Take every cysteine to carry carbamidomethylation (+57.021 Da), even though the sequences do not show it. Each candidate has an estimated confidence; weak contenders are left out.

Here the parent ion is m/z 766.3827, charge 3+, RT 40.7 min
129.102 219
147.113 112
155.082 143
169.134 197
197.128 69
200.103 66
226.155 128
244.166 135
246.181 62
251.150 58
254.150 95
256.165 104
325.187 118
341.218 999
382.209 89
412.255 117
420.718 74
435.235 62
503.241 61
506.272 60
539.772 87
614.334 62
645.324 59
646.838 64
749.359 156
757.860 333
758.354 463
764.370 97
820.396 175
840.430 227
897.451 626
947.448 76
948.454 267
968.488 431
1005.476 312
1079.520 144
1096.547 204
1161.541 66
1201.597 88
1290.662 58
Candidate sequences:
- SPHLADQAQGPVQAGPEMAAPPK (99%)
Modified residues: none
Chemical formula: C99H157N29O32S
Calculated monoisotopic mass: 2296.1270 Da
Precursor mass error: -0.3 ppm
Backbone bonds with an ion: 15 of 22
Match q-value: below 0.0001
Precursor neutral mass: 2296.126 Da
Peak annotations:
129.102 y1-H2O+
147.113 y1+
155.082 int. GP
169.134 int. PV-CO
197.128 int. PV
200.103 int. QA
226.155 y2-H2O+
244.166 y2+
251.150 int. HL
254.150 int. GPV
325.187 int. PVQ
341.218 y3+
382.209 int. QGPV
412.255 y4+
420.718 y8++
435.235 b4+
503.241 b10++
506.272 b5+
539.772 y11-H2O++
614.334 y6+
646.838 y13++
749.359 b7+
820.396 b8+
840.430 y8+
897.451 y9+
948.454 b9+
968.488 y10+
1005.476 b10+
1079.520 y11-NH3+
1096.547 y11+
1201.597 b12+

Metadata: The study's record names Sulfurospirillum multivorans and Sulfurospirillum cavolei NBRC 109482. Sample conditions: material: cells; extract: crude extract, short SDS gel cleanup. Cleaved with trypsin. These are HCD spectra acquired on Orbitrap Fusion.